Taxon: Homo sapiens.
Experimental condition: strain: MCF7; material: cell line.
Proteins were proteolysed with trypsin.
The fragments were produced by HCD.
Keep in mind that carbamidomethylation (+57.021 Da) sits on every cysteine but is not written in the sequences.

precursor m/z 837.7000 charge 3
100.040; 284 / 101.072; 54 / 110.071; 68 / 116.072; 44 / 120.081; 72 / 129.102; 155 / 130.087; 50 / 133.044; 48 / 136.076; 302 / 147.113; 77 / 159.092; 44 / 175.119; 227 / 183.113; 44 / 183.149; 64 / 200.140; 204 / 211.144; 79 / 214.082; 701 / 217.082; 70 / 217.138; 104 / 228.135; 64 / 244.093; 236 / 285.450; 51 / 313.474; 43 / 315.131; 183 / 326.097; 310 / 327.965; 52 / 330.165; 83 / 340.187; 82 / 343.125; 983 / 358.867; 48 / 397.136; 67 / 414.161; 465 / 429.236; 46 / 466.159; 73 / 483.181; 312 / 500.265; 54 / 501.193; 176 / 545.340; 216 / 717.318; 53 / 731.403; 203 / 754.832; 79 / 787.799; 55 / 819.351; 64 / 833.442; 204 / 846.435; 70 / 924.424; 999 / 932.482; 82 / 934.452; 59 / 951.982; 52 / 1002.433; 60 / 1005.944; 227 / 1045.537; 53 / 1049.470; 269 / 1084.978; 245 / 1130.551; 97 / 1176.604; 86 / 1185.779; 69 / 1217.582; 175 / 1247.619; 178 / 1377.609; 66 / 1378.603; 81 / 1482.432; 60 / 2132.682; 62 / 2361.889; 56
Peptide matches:
- [Acetyl]-GNEASYPLEMCSHFDADEIKR, 99%
Modified residues: acetylation on the N-terminus
Molecular formula: C106H159N29O38S2
Calculated mass: 2510.0842 Da
Mass error: -2.4 ppm
Intensity explained: 77%
Organism: Homo sapiens
Measured neutral mass: 2510.078 Da
Marked peaks:
100.040; 284 "b1" / 101.072; 54 "n/a" / 110.071; 68 "immonium H" / 116.072; 44 "n/a" / 120.081; 72 "immonium F" / 129.102; 155 "n/a" / 130.087; 50 "n/a" / 133.044; 48 "immonium C(cam)" / 136.076; 302 "immonium Y" / 147.113; 77 "n/a" / 159.092; 44 "n/a" / 175.119; 227 "y1" / 183.113; 44 "n/a" / 183.149; 64 "internal-PL-CO" / 200.140; 204 "y3-NH3 2+" / 211.144; 79 "internal-PL" / 214.082; 701 "b2" / 217.082; 70 "n/a" / 217.138; 104 "n/a" / 228.135; 64 "n/a" / 244.093; 236 "internal-NE" / 285.450; 51 "n/a" / 313.474; 43 "n/a" / 315.131; 183 "a3" / 326.097; 310 "b3-NH3" / 327.965; 52 "n/a" / 330.165; 83 "n/a" / 340.187; 82 "internal-PLE" / 343.125; 983 "b3" / 358.867; 48 "n/a" / 397.136; 67 "b4-NH3" / 414.161; 465 "b4" / 429.236; 46 "n/a" / 466.159; 73 "n/a" / 483.181; 312 "b5-H2O" / 500.265; 54 "n/a" / 501.193; 176 "b5" / 545.340; 216 "y4" / 717.318; 53 "n/a" / 731.403; 203 "y6" / 754.832; 79 "y12 2+" / 787.799; 55 "n/a" / 819.351; 64 "y13 2+" / 833.442; 204 "n/a" / 846.435; 70 "y7" / 924.424; 999 "y15 2+" / 932.482; 82 "n/a" / 934.452; 59 "n/a" / 951.982; 52 "n/a" / 1002.433; 60 "n/a" / 1005.944; 227 "y16 2+" / 1045.537; 53 "n/a" / 1049.470; 269 "y17 2+" / 1084.978; 245 "y18 2+" / 1130.551; 97 "y9" / 1176.604; 86 "n/a" / 1185.779; 69 "n/a" / 1217.582; 175 "y10" / 1247.619; 178 "n/a" / 1377.609; 66 "y11" / 1378.603; 81 "y11 iso1" / 1482.432; 60 "n/a" / 2132.682; 62 "n/a" / 2361.889; 56 "n/a"